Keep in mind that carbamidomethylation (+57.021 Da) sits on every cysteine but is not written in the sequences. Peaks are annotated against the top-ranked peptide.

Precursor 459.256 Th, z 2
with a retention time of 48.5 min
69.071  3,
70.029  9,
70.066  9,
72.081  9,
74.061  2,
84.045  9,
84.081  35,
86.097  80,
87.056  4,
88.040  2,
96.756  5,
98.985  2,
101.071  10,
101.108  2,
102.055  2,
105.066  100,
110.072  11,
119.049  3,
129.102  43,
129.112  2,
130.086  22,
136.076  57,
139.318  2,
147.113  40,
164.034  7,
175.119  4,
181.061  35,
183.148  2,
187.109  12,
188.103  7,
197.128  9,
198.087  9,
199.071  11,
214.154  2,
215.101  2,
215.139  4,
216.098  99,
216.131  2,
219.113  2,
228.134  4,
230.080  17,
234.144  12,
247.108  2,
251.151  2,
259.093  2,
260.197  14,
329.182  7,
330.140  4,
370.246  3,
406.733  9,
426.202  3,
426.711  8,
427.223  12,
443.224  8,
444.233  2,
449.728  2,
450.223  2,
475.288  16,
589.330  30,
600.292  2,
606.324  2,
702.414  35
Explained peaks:
- 147.113: y1
- 260.197: y2
- 475.288: y4
- 589.330: y5
- 702.414: y6
- 216.098: b2
- 329.182: b3
- 443.224: b4
- 129.102: y1-H2O
- 130.086: y1-NH3
- 370.246: y3-H2O
- 406.733: y7-H2O^2+
- 198.087: b2-H2O
- 199.071: b2-NH3
- 426.202: b4-NH3
- 188.103: a2
- 228.134: int IN
- 330.140: int NSQ
- 84.045: Q-NH3 immonium
- 84.081: K-NH3 immonium
- 86.097: L/I immonium
- 87.056: N immonium
- 101.071: Q immonium
- 101.108: K immonium
Match: SQINSQLK (0.99)
PTMs: none
Chemical formula: C38H68N12O14
Calculated mass: 916.4978 Da
Intensity explained: 58%
Bond coverage: 5 of 7
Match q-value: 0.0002

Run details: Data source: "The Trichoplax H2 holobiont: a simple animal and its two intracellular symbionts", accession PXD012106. Material from Trichoplax sp. H2 was analysed. Recorded for this sample: material: whole animals. The peptides result from digestion with trypsin. Which instrument and fragmentation? Q Exactive and HCD.